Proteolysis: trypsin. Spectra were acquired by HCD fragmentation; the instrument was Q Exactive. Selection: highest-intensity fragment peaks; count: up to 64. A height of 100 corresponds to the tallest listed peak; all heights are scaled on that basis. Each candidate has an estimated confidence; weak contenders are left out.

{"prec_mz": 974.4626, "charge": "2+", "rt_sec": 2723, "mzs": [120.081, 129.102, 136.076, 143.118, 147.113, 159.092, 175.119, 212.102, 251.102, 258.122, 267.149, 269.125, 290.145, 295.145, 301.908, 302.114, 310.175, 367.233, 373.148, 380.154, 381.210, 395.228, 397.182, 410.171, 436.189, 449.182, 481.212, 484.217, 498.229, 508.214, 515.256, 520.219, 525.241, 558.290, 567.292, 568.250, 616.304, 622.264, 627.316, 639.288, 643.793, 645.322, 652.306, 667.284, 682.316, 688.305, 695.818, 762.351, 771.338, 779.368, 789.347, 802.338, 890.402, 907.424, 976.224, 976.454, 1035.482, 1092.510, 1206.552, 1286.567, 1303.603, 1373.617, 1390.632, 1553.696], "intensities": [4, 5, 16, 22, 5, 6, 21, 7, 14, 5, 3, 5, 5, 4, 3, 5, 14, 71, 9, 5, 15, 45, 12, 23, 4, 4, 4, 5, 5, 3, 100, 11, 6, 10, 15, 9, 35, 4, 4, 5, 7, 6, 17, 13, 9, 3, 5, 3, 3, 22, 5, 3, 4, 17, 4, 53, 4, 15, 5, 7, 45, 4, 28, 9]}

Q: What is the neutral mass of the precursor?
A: The value is 1946.911 Da, the product of (m/z − 1.00728) and 2.

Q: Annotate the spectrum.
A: {"175.119": "y1", "290.145": "y2", "515.256": "y4", "616.304": "y5", "779.368": "y6", "907.424": "y7", "1035.482": "y8", "1092.510": "y9", "1206.552": "y10", "1303.603": "y11", "652.306": "y11++", "1390.632": "y12", "695.818": "y12++", "1553.696": "y13", "395.228": "b4", "558.290": "b5", "645.322": "b6", "498.229": "y4-NH3", "890.402": "y7-NH3", "1286.567": "y11-NH3", "643.793": "y11-NH3++", "1373.617": "y12-NH3", "627.316": "b6-H2O", "367.233": "a4", "212.102": "internal PN", "251.102": "internal YS", "269.125": "internal PNG", "397.182": "internal PNGQ", "525.241": "internal PNGQQ", "688.305": "internal PNGQQY", "136.076": "imm Y"}

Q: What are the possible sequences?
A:
1. (-17.03)-QIGIYSPNGQQYTPQDR (high)

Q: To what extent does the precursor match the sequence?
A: Referenced to the computed m/z of 974.4634, the error is -0.8 ppm.

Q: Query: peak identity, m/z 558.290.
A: At m/z 558.290 the ion is b5, which denotes the first 5 residues (QIGIY), charge 1+.